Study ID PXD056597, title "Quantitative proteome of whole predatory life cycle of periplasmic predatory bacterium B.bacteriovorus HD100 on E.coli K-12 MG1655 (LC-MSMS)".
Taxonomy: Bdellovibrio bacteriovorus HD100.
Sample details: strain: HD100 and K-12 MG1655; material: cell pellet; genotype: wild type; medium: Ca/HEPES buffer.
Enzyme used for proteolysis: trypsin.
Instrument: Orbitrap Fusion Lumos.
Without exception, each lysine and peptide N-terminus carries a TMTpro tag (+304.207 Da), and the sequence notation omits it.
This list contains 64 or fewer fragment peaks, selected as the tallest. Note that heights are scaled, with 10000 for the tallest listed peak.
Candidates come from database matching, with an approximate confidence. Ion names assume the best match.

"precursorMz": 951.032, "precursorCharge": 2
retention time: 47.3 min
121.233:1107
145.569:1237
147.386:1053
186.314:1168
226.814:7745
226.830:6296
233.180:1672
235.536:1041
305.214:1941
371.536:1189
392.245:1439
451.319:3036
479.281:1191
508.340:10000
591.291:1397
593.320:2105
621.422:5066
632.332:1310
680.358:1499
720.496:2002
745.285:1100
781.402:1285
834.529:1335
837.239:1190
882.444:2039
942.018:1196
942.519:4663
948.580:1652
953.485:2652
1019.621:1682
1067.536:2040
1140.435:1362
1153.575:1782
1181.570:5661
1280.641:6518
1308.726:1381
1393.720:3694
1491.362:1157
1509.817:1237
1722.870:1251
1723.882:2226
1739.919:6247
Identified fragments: cleaved tag at 305.214 | b(1) at 392.245 | y(1) at 451.319 | b(2) at 479.281 | y(2) at 508.340 | b(3) at 593.320 | y(3) at 621.422 | b(4) at 680.358 | y(4) at 720.496 | b(5) at 781.402 | y(5) at 834.529 | b(6) at 882.444 | precursor-H2O++ at 942.018 | precursor-NH3++ at 942.519 | y(6) at 948.580 | b(7) at 953.485 | y(7) at 1019.621 | b(8) at 1067.536 | a(9) at 1153.575 | b(9) at 1181.570 | b(10) at 1280.641 | y(10) at 1308.726 | b(11) at 1393.720 | y(12) at 1509.817
Candidate: SSNSTTANNVIGK [firm, 99%]
PTMs: only the fixed ones
Formula: C67[13C]14H139N19[15N]4O28
Monoisotopic mass: 1900.0511 Da
Backbone bonds with an ion: 12 of 12
Protein: SH3b domain-containing protein (Bd0886, Q6MPG8)
Protein positions: 61-73
Species: Bdellovibrio bacteriovorus
Stretches of unproven order: none